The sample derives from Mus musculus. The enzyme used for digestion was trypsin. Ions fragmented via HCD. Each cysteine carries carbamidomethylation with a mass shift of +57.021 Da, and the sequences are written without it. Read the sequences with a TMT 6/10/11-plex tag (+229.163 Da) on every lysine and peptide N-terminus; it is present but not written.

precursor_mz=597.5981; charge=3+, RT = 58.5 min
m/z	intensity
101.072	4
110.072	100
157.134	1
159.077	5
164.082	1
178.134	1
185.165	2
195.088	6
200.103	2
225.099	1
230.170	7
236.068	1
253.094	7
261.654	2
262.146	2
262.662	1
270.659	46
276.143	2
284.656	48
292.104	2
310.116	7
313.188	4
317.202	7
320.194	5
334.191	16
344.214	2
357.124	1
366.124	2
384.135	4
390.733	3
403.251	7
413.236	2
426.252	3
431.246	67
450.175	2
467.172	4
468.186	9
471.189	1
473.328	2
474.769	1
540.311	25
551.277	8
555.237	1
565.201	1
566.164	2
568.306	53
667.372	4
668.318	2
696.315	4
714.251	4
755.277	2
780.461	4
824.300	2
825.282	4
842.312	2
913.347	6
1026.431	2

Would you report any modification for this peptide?
Yes, this peptide has phosphorylation on S13.

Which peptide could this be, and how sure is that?
SNHVLAQMDHGDS[Phospho]A (99%)

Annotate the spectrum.
y5 at 566.164; b1 at 317.202; b2 at 431.246; b3 at 568.306; b3(2+) at 284.656; b4 at 667.372; b4(2+) at 334.191; b5 at 780.461; b5(2+) at 390.733; b6(2+) at 426.252; y2-98 at 159.077; y5-98 at 468.186; y7-98 at 714.251; y8-98 at 842.312; y9-98 at 913.347; y10-98 at 1026.431; b2-18 at 413.236; b3-17 at 551.277; b3-17(2+) at 276.143; a2 at 403.251; a3 at 540.311; internal HG at 195.088; internal AQ at 200.103; internal DH-28 at 225.099; internal DH at 253.094; internal DHG at 310.116; internal LAQ at 313.188; internal MDH at 384.135; Imm-Q at 101.072; Imm-H at 110.072; intact tag at 230.170